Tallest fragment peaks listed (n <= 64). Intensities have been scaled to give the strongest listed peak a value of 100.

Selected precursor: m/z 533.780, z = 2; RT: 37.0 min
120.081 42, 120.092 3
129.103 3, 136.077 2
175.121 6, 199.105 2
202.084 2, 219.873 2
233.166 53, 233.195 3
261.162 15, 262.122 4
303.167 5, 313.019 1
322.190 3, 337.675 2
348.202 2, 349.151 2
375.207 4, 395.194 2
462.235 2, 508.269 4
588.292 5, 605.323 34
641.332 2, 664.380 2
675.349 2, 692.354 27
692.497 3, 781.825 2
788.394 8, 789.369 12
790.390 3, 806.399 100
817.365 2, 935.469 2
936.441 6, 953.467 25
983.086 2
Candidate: LFNSPWFR
Certainty: 0.99
Competing matches: none close
Modified residues: none | Explained intensity: 91% | Backbone bonds with an ion: 7 of 7 | Precursor neutral mass: 1065.545 Da | Residues whose order the peaks leave open: none
What each peak is:
  120.081 imm(F)
  175.121 y1
  202.084 NS internal
  233.166 a2
  261.162 b2
  262.122 FN internal
  303.167 y4 2+
  322.190 y2
  337.675 y5-H2O 2+
  349.151 FNS internal
  375.207 b3
  395.194 y6-NH3 2+
  462.235 b4
  508.269 y3
  588.292 y4-NH3
  605.323 y4
  692.354 y5
  788.394 y6-H2O
  789.369 y6-NH3
  806.399 y6
  936.441 y7-NH3
  953.467 y7

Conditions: Sample organism: Desulfofundulus sp. TPOSR. Sample conditions: strain: TPOSR (DSM 110707); genome: GCF_011393055.1; material: cells; treatment: methanol (20 mM) as electron donor; time: mid-exponential phase. Proteolytic enzyme: trypsin. Run on Orbitrap Exploris 480, fragmented with HCD.